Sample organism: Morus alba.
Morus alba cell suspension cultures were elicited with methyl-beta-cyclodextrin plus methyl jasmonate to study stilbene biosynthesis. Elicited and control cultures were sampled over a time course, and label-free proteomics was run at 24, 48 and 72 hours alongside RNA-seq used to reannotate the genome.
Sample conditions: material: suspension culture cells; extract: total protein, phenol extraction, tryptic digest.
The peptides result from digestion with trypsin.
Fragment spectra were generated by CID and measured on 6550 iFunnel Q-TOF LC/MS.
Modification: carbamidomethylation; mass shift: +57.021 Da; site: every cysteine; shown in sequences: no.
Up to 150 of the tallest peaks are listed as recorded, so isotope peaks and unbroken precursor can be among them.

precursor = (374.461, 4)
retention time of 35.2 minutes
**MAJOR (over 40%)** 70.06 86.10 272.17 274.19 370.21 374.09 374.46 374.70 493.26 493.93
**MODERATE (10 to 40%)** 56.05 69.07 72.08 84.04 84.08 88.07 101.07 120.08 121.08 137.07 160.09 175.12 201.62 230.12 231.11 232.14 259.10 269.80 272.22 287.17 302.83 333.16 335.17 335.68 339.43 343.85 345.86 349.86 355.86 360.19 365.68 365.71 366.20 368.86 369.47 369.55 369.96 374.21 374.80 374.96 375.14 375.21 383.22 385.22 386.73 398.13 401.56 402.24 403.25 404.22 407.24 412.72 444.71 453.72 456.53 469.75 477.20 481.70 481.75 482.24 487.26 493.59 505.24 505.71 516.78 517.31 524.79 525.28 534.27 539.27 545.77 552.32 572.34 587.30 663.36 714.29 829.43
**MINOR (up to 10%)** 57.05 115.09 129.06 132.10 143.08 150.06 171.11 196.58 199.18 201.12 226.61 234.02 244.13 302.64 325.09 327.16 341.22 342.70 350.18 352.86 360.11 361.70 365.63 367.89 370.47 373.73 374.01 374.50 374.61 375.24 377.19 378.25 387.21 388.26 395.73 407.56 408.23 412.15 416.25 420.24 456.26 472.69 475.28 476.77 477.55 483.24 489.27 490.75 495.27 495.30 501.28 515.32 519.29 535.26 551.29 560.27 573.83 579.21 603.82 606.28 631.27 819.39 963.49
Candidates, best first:
#1 QFGPIKHDGIQVR (almost certain, 99%)
Mods: none
Explained intensity: 29%
Neutral mass: 1493.815 Da
Residues the ladder does not order: P4-I5, H7-G9
Annotated peaks: imm. P at 70.06, imm. V at 72.08, imm. Q-17 at 84.04, imm. L/I at 86.10, a1 at 101.07, imm. F at 120.08, y1 at 175.12, y3^2+ at 201.62, b2-17 at 259.10, y2 at 274.19, b3 at 333.16, y6-17^2+ at 335.68, internal-IQV at 341.22, parent-18^4+ at 369.96, parent-17^4+ at 370.21, parent^4+ at 374.46, y3-17 at 385.22, y3 at 402.24, y11^3+ at 407.24, y7^2+ at 412.72, b8-17^2+ at 453.72, y12^3+ at 456.26, y8^2+ at 476.77, b9-18^2+ at 481.75, b9-17^2+ at 482.24, b9^2+ at 490.75, y4 at 515.32, y9-17^2+ at 524.79, b5-18 at 525.28